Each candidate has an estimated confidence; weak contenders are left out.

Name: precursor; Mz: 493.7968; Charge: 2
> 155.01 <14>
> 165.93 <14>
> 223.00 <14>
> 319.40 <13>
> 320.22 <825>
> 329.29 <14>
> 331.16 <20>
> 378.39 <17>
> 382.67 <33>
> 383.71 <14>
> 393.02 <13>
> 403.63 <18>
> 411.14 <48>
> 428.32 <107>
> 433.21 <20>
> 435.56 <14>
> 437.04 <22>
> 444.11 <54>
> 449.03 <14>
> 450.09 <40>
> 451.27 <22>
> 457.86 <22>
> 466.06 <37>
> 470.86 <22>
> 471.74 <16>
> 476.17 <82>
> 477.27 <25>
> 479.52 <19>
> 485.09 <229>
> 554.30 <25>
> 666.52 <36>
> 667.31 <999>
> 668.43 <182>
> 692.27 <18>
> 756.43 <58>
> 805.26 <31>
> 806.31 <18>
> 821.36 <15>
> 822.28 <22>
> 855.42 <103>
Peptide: [TMT6plex]-VPQLPGF - confident
Mods: a TMT 6/10/11-plex tag on the N-terminus
Formula: C45[13C]4H76N9[15N]O11
Calculated monoisotopic mass: 985.5800 Da
Mass error: -0.9 ppm
Explained intensity: 68%
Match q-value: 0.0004
Protein match: Arginase-2, mitochondrial (Arg2, O08691)
Position in protein: 175-181
Taxon: Mus musculus
Measured neutral mass: 985.579 Da
Termini: one end was not made by the enzyme
Order taken from the database: V1-Q3, P5-F7
Peak identities:
y3 +PGF 320.22
b3 +[TMT6plex]-VPQ 554.30
b4 +L 667.31
prec-H2O 2+ 485.09
b4 iso1 668.43

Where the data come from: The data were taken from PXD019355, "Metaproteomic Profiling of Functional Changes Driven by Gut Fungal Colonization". Species of origin: Mus musculus. Experimental condition: material: jejunal tissue. The peptides come from proteins digested with trypsin. MS/MS on Orbitrap Fusion Lumos, fragmentation by CID. MS2 resolution: low (0.5 m/z tolerance).